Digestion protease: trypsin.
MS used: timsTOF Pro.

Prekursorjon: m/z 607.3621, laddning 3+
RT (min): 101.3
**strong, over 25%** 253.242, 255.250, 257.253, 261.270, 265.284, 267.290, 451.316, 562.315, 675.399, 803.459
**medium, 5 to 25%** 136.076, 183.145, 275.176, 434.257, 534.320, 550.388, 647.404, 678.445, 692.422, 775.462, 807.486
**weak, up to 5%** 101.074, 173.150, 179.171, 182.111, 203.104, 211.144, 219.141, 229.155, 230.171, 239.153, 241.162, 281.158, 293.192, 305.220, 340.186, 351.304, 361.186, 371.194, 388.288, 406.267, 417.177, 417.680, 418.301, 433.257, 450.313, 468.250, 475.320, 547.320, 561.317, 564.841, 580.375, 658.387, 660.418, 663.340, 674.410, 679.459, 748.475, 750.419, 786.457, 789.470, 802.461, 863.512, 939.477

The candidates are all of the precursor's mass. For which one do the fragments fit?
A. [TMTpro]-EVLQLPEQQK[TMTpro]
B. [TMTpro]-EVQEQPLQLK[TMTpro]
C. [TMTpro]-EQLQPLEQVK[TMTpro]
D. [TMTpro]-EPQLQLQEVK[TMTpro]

Which one? C, [TMTpro]-EQLQPLEQVK[TMTpro]. Totals of matched b and y ions: 2 for A, 2 for B, 8 for C and 4 for D.

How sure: confident
Identified fragments:
340.186	internal PLE
371.194	internal LEQ
434.257	b1
451.316	y1
534.320	a2
550.388	y2
562.315	b2
647.404	a3
675.399	b3
678.445	y3
775.462	a4
803.459	b4
807.486	y4